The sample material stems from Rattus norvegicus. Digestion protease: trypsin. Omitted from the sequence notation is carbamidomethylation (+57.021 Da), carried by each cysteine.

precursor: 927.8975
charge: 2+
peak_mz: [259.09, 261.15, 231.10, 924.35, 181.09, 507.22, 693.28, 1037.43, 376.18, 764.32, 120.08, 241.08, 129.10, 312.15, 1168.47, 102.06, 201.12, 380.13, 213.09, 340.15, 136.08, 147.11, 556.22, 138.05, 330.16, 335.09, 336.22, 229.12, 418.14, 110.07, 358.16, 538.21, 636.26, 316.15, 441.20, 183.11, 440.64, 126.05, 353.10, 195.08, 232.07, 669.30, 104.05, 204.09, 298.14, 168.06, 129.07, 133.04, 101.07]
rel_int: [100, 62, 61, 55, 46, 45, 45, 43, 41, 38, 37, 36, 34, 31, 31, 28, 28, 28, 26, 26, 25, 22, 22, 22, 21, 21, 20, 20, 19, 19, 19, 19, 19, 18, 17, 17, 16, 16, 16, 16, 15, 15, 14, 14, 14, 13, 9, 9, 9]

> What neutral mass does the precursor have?
Subtract 1.00728 from the m/z and multiply the result by 2: 1853.780 Da.

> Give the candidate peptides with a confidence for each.
EEVTDLMLCAGEMDGGK (0.99)

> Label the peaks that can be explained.
259.09  b2
261.15  y3
231.10  a2
924.35  y9
507.22  y5
693.28  y7
1037.43  y10
376.18  y4
764.32  y8
241.08  b2-H2O
129.10  y1-H2O
1168.47  y11
102.06  a1
201.12  int VT
340.15  b3-H2O
147.11  y1
556.22  b5-H2O
330.16  a3
229.12  int EV
418.14  int CAGE
358.16  b3
636.26  y6
316.15  int VTD
441.20  b4-H2O
183.11  int VT-H2O
232.07  int CA
669.30  b6-H2O
104.05  imm. M
298.14  int VTD-H2O
129.07  int AG
133.04  imm. C(cam)
101.07  int AG-CO